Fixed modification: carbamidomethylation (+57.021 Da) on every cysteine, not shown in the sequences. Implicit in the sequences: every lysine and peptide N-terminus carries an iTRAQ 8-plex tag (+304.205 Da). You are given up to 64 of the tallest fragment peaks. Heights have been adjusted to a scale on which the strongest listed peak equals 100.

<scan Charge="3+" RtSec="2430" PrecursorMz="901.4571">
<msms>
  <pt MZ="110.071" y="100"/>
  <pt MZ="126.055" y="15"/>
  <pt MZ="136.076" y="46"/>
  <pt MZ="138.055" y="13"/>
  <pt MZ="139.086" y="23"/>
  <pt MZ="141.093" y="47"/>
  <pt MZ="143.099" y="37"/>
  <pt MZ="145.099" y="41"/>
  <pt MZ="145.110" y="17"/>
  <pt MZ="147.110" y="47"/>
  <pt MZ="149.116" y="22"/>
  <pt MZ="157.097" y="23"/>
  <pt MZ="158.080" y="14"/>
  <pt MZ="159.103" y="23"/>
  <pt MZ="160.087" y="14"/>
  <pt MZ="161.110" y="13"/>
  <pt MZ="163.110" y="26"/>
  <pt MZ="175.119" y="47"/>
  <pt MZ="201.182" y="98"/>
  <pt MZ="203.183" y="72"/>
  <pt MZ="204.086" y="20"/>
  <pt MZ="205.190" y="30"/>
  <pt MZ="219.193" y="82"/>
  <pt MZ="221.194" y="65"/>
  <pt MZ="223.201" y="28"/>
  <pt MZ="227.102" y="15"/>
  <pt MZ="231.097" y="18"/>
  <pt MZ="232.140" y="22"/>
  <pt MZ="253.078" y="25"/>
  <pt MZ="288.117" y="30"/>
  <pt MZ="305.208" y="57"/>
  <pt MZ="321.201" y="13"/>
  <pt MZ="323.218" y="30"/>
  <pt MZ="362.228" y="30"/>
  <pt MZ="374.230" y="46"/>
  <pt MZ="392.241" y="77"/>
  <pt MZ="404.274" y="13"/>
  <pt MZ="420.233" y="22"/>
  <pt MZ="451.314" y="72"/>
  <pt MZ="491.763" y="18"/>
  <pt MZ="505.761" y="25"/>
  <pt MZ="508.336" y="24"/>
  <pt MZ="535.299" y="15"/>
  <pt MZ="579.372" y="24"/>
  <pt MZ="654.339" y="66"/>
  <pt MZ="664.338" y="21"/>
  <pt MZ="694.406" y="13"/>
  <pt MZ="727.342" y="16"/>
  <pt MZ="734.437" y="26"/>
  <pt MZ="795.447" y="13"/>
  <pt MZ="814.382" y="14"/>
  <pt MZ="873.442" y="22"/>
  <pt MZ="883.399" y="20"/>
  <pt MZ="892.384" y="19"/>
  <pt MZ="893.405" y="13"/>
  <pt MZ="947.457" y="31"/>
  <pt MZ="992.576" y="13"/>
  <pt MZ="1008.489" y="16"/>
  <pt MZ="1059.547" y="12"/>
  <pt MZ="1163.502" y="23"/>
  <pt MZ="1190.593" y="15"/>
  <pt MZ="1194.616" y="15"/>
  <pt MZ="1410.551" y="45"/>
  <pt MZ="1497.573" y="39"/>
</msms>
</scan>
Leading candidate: SFDPAADLSHYSDGGEAVQK
Confidence: 85%
Modifications: only the fixed ones; Precursor mass error: +1.8 ppm; Intensity explained: 26%; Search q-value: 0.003; Order not shown by the fragments: F2-D3, P4-D7, L8-Y11, S12-V18
Fragment ions: 451.314 y1 +K, 579.372 y2 +Q, 1194.616 y9, 392.241 b1 +S, 654.339 b3 +FD, 1008.489 b7, 1190.593 b9-H2O, 664.338 b10-H2O++, 110.071 immonium H, 136.076 immonium Y, 305.208 intact tag

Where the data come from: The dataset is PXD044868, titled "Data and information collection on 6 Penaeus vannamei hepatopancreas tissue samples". In terms of species, the sample is from Penaeus vannamei. Experimental condition: material: hepatopancreas; treatment: white spot syndrome virus infection; time: 12 h post infection. The enzyme used for digestion was trypsin. The data come from Q Exactive HF.